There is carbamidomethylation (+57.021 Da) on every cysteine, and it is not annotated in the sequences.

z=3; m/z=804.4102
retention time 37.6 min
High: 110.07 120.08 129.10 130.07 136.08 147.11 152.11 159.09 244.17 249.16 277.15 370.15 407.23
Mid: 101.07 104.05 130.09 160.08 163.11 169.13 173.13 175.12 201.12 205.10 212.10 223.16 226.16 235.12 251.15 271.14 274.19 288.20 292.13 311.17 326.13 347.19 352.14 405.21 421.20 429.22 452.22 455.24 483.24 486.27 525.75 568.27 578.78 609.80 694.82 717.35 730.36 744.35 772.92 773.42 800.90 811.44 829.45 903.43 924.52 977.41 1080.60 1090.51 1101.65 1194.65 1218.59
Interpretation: MTHLPHWWQNGVIYQIYPK (prob. 99%)
Modified residues: none
Molecular formula: C116H163N29O26S
Monoisotopic mass: 2410.2045 Da
Error: +1.8 ppm
Share of listed intensity explained: 64%
Bond coverage: 12 of 18
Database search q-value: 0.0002
Protein's organism: Escherichia coli
Order not fixed by the main ion series: M1-H3, P5-H6, W8-Q9, Y14-I16
Explained peaks: {"101.07": "immonium Q", "104.05": "immonium M", "110.07": "immonium H", "129.10": "y1-H2O", "130.09": "y1-NH3", "136.08": "immonium Y", "147.11": "y1", "159.09": "immonium W", "205.10": "a2", "223.16": "int(HL-CO)", "226.16": "y2-H2O", "235.12": "int(PH)", "244.17": "y2", "249.16": "int(IY-CO)", "251.15": "int(HL)", "271.14": "int(NGV)", "277.15": "int(IY)", "292.13": "int(YQ)", "352.14": "b3-H2O", "370.15": "b3", "405.21": "int(IYQ)", "407.23": "y3", "421.20": "int(PHW)", "452.22": "b7^2+", "483.24": "b4", "568.27": "int(YQIY)", "694.82": "b11^2+", "717.35": "b6", "744.35": "b12^2+", "800.90": "b13^2+", "811.44": "y6", "903.43": "b7", "924.52": "y7", "1080.60": "y9", "1194.65": "y10"}

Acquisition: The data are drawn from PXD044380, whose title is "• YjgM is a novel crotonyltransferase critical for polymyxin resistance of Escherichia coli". Species sampled: Escherichia coli. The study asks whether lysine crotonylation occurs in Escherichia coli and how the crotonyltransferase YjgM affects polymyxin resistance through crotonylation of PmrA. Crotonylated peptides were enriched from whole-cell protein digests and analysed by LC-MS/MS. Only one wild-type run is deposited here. Experimental condition: material: whole-cell protein; genotype: wild type; extract: crotonyl-lysine peptide enrichment. Proteolytic enzyme: trypsin. The fragmentation method was HCD, and the measurements were made on Q Exactive.